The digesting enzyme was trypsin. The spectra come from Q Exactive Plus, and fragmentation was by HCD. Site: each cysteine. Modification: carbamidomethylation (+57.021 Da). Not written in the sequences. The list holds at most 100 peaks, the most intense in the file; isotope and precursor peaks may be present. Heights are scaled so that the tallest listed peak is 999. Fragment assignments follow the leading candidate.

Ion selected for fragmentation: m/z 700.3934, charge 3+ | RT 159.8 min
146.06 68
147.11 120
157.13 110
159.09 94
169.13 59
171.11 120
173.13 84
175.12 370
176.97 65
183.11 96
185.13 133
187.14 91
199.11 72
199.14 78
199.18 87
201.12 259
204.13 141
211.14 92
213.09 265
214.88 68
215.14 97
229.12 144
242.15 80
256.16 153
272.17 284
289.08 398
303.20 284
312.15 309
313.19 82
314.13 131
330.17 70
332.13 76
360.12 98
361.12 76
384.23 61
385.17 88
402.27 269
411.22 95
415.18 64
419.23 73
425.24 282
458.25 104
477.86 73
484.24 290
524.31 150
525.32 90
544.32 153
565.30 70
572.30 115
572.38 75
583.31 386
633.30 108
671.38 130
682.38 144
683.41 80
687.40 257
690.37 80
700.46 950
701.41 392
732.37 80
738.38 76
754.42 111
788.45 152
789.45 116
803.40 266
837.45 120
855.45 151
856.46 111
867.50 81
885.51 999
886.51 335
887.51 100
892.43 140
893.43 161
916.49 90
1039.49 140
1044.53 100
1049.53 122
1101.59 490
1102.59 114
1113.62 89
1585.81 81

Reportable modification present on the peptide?
No, nothing to report.

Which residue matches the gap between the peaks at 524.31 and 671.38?
With a residue mass of 147.07, phenylalanine (F) matches the gap of 147.07.

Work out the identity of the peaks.
147.11  y1
204.13  y2
303.20  y3
402.27  y4
572.38  y6
687.40  y7
788.45  y8
885.51  y9
1113.62  y11
312.15  b3
411.22  b4
524.31  b5
671.38  b6
1101.59  b10
867.50  y9-H2O
754.42  b7-H2O
855.45  b8-H2O
169.13  a2
256.16  int VVG
314.13  int PTD
425.24  int PDVL
484.24  int PTDAV
583.31  int PTDAVV
789.45  y8 isotope
856.46  b8-H2O isotope
886.51  y9 isotope
887.51  y9 2nd isotope
1102.59  b10 isotope

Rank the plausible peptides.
{"VPDVLFTTIDLPTDAVVVGK": "firm, 99%"}

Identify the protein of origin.
C2 domain-containing protein 5 (C2cd5, Q7TPS5), residues 491 to 510.

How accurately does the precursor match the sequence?
The theoretical m/z is 700.3927, which gives an error of +1.0 ppm.